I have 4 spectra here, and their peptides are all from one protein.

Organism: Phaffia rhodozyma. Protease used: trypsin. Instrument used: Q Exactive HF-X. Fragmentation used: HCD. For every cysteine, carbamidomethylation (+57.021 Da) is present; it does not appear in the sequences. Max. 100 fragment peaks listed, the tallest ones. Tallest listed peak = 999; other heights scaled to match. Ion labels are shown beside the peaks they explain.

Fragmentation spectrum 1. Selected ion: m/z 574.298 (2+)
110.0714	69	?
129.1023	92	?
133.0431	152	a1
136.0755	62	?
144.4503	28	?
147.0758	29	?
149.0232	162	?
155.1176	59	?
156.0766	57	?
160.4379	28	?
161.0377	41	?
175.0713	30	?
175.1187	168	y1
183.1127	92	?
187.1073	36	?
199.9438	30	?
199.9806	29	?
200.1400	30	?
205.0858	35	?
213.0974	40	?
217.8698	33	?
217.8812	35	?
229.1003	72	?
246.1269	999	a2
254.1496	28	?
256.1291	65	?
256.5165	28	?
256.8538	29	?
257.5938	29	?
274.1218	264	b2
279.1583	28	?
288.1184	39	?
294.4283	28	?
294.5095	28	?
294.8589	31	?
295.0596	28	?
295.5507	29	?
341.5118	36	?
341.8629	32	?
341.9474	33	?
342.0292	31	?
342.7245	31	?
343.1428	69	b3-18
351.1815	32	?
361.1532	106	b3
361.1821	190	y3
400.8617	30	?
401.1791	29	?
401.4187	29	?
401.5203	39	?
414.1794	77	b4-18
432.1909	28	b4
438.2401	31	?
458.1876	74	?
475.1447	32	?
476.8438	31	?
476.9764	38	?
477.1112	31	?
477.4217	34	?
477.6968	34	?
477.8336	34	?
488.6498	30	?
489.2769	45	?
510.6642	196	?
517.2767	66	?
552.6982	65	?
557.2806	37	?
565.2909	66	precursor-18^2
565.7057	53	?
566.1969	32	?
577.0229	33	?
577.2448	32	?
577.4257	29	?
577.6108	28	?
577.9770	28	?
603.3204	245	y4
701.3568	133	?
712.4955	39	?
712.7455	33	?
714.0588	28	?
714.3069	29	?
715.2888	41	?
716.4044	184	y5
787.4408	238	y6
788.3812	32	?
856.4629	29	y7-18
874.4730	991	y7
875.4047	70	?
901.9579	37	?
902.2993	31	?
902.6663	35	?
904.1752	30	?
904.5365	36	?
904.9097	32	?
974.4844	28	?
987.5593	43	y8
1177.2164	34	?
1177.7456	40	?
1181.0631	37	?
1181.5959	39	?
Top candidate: CLSAIK(gg)GER [99%]

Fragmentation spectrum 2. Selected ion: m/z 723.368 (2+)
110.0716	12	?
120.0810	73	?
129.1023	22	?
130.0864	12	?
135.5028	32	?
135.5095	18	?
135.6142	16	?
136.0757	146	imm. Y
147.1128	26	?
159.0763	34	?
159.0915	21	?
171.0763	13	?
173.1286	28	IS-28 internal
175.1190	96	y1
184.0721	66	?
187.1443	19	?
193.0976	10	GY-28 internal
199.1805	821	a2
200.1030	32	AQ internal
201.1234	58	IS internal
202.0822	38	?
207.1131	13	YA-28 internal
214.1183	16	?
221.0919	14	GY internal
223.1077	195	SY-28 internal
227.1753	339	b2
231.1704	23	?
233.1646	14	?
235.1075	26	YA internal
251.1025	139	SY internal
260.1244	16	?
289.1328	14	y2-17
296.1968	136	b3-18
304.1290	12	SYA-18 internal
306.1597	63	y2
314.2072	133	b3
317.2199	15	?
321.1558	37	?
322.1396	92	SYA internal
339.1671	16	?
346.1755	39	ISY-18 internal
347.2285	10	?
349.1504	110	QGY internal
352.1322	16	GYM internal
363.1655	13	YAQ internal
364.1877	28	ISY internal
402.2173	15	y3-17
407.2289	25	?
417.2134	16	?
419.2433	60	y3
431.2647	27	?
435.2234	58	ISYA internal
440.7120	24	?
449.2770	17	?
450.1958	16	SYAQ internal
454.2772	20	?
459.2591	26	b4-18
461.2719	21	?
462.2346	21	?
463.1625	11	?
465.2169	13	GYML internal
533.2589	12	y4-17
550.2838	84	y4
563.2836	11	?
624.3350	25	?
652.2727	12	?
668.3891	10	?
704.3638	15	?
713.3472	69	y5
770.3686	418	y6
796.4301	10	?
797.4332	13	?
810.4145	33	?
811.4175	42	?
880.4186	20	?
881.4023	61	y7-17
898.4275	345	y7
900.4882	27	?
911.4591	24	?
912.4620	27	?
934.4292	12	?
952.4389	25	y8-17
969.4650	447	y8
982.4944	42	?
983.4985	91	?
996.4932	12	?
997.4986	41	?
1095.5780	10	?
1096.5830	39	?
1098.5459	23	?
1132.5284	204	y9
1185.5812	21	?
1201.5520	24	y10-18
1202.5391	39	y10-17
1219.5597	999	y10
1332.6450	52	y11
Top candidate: IISYAQGYMLMR [99%]

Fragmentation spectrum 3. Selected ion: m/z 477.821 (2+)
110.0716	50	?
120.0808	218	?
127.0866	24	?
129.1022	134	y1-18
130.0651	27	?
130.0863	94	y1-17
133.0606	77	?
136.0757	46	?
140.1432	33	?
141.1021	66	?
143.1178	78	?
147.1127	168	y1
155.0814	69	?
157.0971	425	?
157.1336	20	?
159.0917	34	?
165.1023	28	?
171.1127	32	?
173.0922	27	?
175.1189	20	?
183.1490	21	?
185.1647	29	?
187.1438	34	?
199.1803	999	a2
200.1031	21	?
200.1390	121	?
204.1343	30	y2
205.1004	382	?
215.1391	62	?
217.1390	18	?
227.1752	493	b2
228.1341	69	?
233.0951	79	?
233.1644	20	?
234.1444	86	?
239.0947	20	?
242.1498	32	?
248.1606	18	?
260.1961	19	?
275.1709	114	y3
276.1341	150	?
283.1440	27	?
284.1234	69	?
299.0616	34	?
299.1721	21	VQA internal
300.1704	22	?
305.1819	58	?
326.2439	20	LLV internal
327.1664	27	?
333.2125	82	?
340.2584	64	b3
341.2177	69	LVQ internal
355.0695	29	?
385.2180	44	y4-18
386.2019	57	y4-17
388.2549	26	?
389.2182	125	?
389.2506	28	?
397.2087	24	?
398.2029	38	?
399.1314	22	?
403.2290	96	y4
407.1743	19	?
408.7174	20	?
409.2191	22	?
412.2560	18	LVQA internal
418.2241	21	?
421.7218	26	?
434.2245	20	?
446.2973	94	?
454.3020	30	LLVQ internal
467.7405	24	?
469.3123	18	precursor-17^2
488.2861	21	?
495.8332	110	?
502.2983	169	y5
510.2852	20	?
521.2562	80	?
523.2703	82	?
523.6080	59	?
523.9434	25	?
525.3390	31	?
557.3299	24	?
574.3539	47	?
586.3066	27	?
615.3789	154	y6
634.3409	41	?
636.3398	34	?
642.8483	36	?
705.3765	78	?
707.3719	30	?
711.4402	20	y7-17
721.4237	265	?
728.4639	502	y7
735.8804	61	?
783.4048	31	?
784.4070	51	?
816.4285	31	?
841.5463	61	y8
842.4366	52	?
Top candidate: IILLVQAGK [99%]
Likely also present: TMFQLVSK, charge 2, m/z 477.26; its peaks: b2 233.0951, y2 234.1444, y3 333.2125, y4 446.2973, y5 574.3539, y6 721.4237

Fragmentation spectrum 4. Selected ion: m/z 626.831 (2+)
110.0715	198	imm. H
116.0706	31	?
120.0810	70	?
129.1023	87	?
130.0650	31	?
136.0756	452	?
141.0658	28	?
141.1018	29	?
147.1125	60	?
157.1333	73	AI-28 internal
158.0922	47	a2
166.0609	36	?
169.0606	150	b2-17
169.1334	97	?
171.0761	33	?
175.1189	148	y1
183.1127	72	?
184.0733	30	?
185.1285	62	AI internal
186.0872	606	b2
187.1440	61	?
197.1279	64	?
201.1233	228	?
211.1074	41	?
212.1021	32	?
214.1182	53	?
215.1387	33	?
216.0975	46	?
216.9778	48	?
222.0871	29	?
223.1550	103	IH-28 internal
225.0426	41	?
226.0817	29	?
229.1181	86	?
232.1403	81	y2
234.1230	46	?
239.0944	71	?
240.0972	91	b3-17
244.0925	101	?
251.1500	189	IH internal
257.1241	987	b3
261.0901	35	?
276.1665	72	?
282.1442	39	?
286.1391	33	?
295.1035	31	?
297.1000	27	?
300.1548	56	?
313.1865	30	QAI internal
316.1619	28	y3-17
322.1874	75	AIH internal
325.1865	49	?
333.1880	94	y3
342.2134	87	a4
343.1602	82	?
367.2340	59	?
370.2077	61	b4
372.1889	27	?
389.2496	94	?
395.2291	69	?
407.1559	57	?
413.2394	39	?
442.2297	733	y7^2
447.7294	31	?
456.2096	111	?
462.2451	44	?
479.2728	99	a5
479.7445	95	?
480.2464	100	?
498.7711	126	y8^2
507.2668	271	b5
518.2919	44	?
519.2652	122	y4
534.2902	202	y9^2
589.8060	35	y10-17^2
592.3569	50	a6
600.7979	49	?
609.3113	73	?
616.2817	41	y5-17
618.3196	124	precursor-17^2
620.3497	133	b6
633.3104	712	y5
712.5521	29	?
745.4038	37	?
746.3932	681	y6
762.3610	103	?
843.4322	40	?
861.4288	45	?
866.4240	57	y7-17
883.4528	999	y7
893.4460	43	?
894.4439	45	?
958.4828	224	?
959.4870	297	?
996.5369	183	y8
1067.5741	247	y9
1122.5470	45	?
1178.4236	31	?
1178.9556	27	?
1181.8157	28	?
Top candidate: GQAIHINWTGR [99%]

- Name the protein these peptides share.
  6-phosphogluconate dehydrogenase, decarboxylating (A0A0F7SL06).

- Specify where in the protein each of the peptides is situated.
  IILLVQAGK (70-78), CLSAIKGER (291-299), IISYAQGYMLMR (334-345), GQAIHINWTGR (471-481).

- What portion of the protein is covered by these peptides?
  41 of 492 residues covered (8%).